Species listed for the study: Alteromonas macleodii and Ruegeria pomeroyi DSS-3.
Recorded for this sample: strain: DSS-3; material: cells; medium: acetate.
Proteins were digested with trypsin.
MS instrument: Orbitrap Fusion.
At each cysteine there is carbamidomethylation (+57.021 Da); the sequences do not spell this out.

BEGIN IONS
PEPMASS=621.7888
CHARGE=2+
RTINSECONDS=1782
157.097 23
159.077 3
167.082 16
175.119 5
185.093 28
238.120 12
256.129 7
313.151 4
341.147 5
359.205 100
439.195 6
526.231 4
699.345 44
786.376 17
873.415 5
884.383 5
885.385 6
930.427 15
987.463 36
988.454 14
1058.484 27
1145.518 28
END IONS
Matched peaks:
y1 +R: 175.119
y3 +PS: 359.205
y7: 699.345
y8 +S: 786.376
y9 +S: 873.415
y10 +G: 930.427
y11 +G: 987.463
y12 +A: 1058.484
y13 +S: 1145.518
b2 +PS: 185.093
b3 +A: 256.129
b4 +G: 313.151
b11: 884.383
b2-H2O: 167.082
b3-H2O: 238.120
b6-H2O: 439.195
b7-H2O: 526.231
a2: 157.097
internal SA: 159.077
internal PAGD: 341.147
Ranking:
* PSAGGSSPAGDPSR, firm
Mods: none
Backbone bonds with an ion: 9 of 13
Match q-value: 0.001
Taxon: Ruegeria pomeroyi
Observed mass: 1241.563 Da
Order taken from the database: P8-D11, P12-S13